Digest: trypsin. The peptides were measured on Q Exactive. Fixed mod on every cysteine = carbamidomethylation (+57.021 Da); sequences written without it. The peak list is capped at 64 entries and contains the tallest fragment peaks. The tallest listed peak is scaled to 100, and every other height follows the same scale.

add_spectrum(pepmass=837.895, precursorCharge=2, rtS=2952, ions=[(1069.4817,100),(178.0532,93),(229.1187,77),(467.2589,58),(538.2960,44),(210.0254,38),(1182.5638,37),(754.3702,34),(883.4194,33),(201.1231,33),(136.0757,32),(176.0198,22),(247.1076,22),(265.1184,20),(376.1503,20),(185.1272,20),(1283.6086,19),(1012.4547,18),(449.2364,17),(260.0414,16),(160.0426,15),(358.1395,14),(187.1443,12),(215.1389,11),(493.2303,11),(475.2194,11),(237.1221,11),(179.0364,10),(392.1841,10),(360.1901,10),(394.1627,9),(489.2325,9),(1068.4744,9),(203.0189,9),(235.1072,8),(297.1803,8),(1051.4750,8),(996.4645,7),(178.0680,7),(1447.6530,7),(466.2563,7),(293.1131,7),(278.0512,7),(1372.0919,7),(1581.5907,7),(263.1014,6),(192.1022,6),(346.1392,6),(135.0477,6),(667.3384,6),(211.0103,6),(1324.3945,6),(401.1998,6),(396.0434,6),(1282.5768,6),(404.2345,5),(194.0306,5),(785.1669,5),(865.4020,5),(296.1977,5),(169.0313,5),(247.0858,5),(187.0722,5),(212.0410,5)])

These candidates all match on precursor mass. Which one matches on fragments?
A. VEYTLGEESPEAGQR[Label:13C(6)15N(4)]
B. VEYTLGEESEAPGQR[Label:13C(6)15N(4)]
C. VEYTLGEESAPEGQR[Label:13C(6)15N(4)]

Answer: B (VEYTLGEESEAPGQR[Label:13C(6)15N(4)]).

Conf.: almost certain
Interpreted peaks: 136.0757: immonium Y | 185.1272: y1+ | 187.0722: internal GE | 187.1443: internal TL-CO | 201.1231: a2+ | 215.1389: internal TL | 229.1187: b2+ | 237.1221: internal YT-CO | 247.1076: internal YT-H2O | 265.1184: internal YT | 293.1131: internal EY | 376.1503: internal EYT-H2O | 392.1841: b3+ | 394.1627: internal EYT | 401.1998: internal TLGE | 467.2589: y4+ | 475.2194: b4-H2O+ | 493.2303: b4+ | 538.2960: y5+ | 667.3384: y6+ | 754.3702: y7+ | 865.4020: y8-H2O+ | 883.4194: y8+ | 1012.4547: y9+ | 1051.4750: y10-H2O+ | 1069.4817: y10+ | 1182.5638: y11+ | 1283.6086: y12+